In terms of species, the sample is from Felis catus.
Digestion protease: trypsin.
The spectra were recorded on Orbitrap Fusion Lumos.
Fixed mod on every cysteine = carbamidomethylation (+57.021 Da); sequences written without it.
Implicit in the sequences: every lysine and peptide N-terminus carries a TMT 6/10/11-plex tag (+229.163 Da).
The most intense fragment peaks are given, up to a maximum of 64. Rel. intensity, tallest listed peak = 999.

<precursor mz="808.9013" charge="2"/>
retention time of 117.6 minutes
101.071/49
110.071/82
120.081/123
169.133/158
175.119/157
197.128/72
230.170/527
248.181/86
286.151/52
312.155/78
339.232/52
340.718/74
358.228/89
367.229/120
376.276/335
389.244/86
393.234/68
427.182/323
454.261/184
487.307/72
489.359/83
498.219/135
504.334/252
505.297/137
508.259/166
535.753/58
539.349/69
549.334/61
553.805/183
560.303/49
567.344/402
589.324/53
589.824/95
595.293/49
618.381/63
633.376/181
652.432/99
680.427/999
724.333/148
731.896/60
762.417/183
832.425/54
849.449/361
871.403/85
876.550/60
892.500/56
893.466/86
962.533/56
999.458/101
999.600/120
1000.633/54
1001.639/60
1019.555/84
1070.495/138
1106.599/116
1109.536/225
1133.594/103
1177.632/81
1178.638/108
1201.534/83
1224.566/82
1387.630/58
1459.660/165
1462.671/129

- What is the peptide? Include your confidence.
  1. YDSEFQAMLQR | very strong

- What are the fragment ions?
  175.119 y1, 893.466 y7, 1109.536 y9, 1224.566 y10, 393.234 b1, 508.259 b2, 595.293 b3, 724.333 b4, 871.403 b5, 999.458 b6, 1070.495 b7, 1201.534 b8, 286.151 y2-17, 101.071 Q immonium, 120.081 F immonium, 230.170 tag ion